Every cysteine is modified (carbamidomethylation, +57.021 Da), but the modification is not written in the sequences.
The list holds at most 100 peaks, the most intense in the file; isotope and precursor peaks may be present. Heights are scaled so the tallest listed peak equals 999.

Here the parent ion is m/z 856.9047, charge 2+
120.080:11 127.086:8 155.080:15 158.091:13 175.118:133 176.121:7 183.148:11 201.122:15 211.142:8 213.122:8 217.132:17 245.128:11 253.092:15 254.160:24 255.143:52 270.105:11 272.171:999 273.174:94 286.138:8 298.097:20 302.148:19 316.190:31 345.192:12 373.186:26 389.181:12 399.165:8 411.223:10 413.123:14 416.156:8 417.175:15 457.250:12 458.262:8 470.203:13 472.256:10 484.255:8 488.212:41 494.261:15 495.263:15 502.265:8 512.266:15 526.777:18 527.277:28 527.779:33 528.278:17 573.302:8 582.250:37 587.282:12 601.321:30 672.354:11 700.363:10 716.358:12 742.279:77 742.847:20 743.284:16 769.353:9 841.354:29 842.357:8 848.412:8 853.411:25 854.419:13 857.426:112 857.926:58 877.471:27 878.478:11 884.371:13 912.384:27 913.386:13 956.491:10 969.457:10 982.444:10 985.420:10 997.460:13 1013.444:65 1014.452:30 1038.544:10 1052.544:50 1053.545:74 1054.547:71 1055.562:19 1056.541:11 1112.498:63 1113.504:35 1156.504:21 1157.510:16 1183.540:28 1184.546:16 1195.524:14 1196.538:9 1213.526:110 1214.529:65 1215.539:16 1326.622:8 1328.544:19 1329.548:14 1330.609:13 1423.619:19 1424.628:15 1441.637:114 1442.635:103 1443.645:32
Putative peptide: LDGPFAVCHDTLDPR, 99%
Elemental formula: C74H113N21O24S
Calculated monoisotopic mass: 1711.7988 Da
Matched intensity: 64%
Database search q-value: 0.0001
Stretches of unproven order: L1-D2, A6-V7
Ion assignments:
m/z 272.171: y2
m/z 175.118: y1
m/z 1441.637: b13
m/z 1213.526: b11
m/z 1442.635: b13 iso1
m/z 273.174: y2 iso1
m/z 1214.529: b11 iso1
m/z 1013.444: y8
m/z 255.143: y2-NH3
m/z 1443.645: b13 iso2
m/z 601.321: y5
m/z 1014.452: y8 iso1
m/z 1183.540: y10
m/z 373.186: GPFA internal
m/z 853.411: y7
m/z 254.160: y2-H2O
m/z 742.847: y13++
m/z 298.097: CH internal
m/z 1423.619: b13-H2O
m/z 302.148: GPF internal
m/z 217.132: PF-CO internal
m/z 1184.546: y10 iso1
m/z 1215.539: b11 iso2
m/z 417.175: DGPF internal
m/z 253.092: HD internal
m/z 1424.628: b13-H2O iso1
m/z 155.080: GP internal
m/z 201.122: a2
m/z 1195.524: b11-H2O
m/z 413.123: CHD internal
m/z 997.460: b9
m/z 854.419: y7 iso1
m/z 1330.609: y11
m/z 158.091: y1-NH3
m/z 716.358: y6
m/z 120.080: immonium F
m/z 245.128: PF internal
m/z 969.457: a9
m/z 700.363: b7
m/z 1196.538: b11-H2O iso1
m/z 286.138: b3
m/z 1326.622: b12
m/z 127.086: GP-CO internal
m/z 176.121: y1 iso1

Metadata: Sample source (organism): Homo sapiens. The sample: material: saliva. Peptides were produced with trypsin as the protease. Precursors were fragmented using HCD; instrument: Q Exactive.